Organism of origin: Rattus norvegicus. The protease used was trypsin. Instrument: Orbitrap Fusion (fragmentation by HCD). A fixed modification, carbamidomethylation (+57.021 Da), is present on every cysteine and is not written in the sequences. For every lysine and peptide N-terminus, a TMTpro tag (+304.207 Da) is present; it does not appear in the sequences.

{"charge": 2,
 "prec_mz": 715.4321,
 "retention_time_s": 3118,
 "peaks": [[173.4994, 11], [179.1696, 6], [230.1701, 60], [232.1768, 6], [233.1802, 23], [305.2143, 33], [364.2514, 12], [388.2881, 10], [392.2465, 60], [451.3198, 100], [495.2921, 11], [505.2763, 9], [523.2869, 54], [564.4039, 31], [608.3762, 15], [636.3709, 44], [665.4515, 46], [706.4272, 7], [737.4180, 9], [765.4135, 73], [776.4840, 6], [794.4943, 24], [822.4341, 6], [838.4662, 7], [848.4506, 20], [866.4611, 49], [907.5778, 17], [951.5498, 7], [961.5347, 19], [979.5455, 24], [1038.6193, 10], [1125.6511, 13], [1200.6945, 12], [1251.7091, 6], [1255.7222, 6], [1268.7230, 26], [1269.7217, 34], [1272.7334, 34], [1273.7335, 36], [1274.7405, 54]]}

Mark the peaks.
451.3198: y1 +K
564.4039: y2 +I
665.4515: y3 +T
794.4943: y4 +E
907.5778: y5 +L
1038.6193: y6 +M
392.2465: b1 +S
523.2869: b2 +M
636.3709: b3 +L
765.4135: b4 +E
866.4611: b5 +T
979.5455: b6 +I
776.4840: y4-18
505.2763: b2-18
848.4506: b5-18
961.5347: b6-18
364.2514: a1
495.2921: a2
608.3762: a3
737.4180: a4
838.4662: a5
951.5498: a6
706.4272: p-18^2
305.2143: cleaved tag

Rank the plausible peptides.
#1 SMLETIK, probability 99%

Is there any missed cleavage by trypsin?
None were missed.

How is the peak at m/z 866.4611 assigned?
That's b5 at m/z 866.4611, in other words the first 5 residues (SMLET), charge 1+.